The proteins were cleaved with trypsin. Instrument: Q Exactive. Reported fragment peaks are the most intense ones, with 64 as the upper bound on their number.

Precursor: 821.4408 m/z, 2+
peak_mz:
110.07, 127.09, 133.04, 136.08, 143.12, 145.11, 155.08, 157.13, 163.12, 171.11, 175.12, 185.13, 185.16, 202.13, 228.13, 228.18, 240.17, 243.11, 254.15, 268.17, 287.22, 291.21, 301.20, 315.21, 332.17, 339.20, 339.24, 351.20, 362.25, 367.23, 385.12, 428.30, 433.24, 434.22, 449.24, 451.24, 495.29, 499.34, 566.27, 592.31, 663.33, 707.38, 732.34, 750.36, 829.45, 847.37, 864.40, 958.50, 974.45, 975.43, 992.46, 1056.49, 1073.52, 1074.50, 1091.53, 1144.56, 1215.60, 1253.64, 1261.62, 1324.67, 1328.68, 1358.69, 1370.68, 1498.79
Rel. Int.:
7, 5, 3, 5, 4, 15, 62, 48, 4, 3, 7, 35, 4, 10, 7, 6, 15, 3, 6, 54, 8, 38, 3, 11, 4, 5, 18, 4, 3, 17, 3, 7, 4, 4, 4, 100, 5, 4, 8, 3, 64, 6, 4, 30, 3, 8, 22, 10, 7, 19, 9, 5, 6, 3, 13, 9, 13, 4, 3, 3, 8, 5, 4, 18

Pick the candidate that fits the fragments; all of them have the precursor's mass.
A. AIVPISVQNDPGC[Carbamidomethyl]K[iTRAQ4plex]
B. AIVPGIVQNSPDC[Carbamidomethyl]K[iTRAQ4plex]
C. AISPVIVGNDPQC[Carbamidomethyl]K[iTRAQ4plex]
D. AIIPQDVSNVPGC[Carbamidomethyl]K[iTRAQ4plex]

Candidate B.

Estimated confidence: 99%
What each peak is:
* 291.21 = y1
* 451.24 = y2
* 566.27 = y3
* 663.33 = y4
* 750.36 = y5
* 864.40 = y6
* 992.46 = y7
* 1091.53 = y8
* 1261.62 = y10
* 1358.69 = y11
* 185.13 = b2
* 433.24 = y2-H2O
* 434.22 = y2-NH3
* 732.34 = y5-H2O
* 847.37 = y6-NH3
* 974.45 = y7-H2O
* 975.43 = y7-NH3
* 1073.52 = y8-H2O
* 1074.50 = y8-NH3
* 157.13 = a2
* 127.09 = int(PG-CO)
* 143.12 = int(GI-CO)
* 155.08 = int(PG)
* 171.11 = int(GI)
* 228.13 = int(VQ)
* 243.11 = int(QN)
* 254.15 = int(VPG)
* 268.17 = int(PGI)
* 367.23 = int(IVPG)
* 495.29 = int(PGIVQ)
* 133.04 = imm. C(cam)
* 145.11 = cleaved tag